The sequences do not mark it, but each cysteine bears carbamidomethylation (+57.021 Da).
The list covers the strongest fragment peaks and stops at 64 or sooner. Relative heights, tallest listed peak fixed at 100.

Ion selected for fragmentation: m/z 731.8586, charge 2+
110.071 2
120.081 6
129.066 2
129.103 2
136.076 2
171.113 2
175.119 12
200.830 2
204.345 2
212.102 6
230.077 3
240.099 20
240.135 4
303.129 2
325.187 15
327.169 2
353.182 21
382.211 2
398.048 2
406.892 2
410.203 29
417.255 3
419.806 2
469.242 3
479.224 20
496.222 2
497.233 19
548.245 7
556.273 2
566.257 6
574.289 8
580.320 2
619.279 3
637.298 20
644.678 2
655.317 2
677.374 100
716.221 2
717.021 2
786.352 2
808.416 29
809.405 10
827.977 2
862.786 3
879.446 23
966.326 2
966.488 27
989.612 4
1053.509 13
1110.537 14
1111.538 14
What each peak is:
417.255 y3
580.320 y4
677.374 y5
808.416 y6
879.446 y7
966.488 y8
1053.509 y9
1110.537 y10
240.099 b2
353.182 b3
410.203 b4
497.233 b5
655.317 b7
786.352 b8
479.224 b5-18
566.257 b6-18
637.298 b7-18
212.102 a2
325.187 a3
382.211 a4
469.242 a5
171.113 internal IG
303.129 internal GSSA
136.076 imm(Y)
1111.538 y10 13C
First choice: [Gln->pyro-Glu]-QQIGSSAMPYKRN (prob. 99%)
Precursor error: -0.5 ppm
Cleavages seen: 9 of 12
Protein match: Adenylosuccinate lyase (ADSL, P30566)
Species: Homo sapiens
Residues whose order the peaks leave open: Q1-Q2, K11-N13

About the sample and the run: Source organism: Homo sapiens. Sample details: strain: Jurkat; extract: K-GG peptide immunoprecipitation; method: SILAC triple labelling (light/medium/heavy), basic reversed-phase fractionation; fraction: basic reversed-phase fraction 4. Ions fragmented via HCD.